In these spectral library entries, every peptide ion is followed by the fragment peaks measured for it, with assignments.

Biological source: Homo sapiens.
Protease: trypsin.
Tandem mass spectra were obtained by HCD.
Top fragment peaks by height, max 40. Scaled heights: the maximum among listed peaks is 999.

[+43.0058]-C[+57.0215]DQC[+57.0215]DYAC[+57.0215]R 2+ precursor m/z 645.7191
101.071 (157) "immonium Q"
133.043 (668) "immonium C(cam)"
136.076 (96) "immonium Y"
159.022 (172)
175.119 (391) "y1"
176.049 (820) "a1"
185.057 (88)
204.044 (999) "b1"
221.128 (246)
228.062 (131)
244.094 (91) "internal DQ"
261.156 (97)
276.065 (172) "internal C[+57.0215]D"
319.071 (245) "b2"
335.149 (370) "y2"
336.099 (92)
389.215 (90)
390.220 (96)
404.123 (231) "internal DQC[+57.0215]"
406.186 (555) "y3"
447.129 (107) "b3"
477.683 (93) "y7-H2O^2"
488.320 (274)
503.302 (266)
513.743 (89)
569.251 (544) "y4"
602.370 (352)
603.350 (252)
628.358 (143)
629.323 (126)
642.302 (109)
684.276 (548) "y5"
765.053 (97)
844.307 (877) "y6"
915.436 (159)
955.349 (197)
956.340 (118)
972.366 (289) "y7"
1070.369 (95) "y8-NH3"
1087.392 (903) "y8"
Estimated probability: 99%

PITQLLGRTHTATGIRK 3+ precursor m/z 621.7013
110.071 (29) "immonium H"
129.102 (26) "y1-H2O"
136.075 (26)
147.112 (27) "y1"
183.149 (715) "a2"
211.144 (281) "b2"
215.138 (26) "internal IT"
230.113 (35) "internal TQ"
268.092 (24)
312.192 (91) "b3"
440.258 (45) "b4"
545.340 (46)
551.664 (30)
551.995 (49)
553.341 (32) "b5"
579.004 (123)
579.683 (49)
599.342 (85) "y11^2"
599.857 (38)
606.700 (33)
615.700 (169) "precursor-H2O^3"
645.407 (49) "y6"
655.886 (194) "y12^2"
712.425 (205) "y13^2"
713.442 (36)
746.469 (57)
758.435 (64)
762.931 (106)
767.948 (65) "y14-NH3^2"
776.456 (267) "y14^2"
777.481 (61)
804.978 (36)
817.993 (47)
818.469 (111) "y15-NH3^2"
826.981 (999) "y15^2"
827.351 (50)
866.015 (27)
875.041 (37)
883.524 (270) "y8"
884.552 (90)
Estimated probability: 99%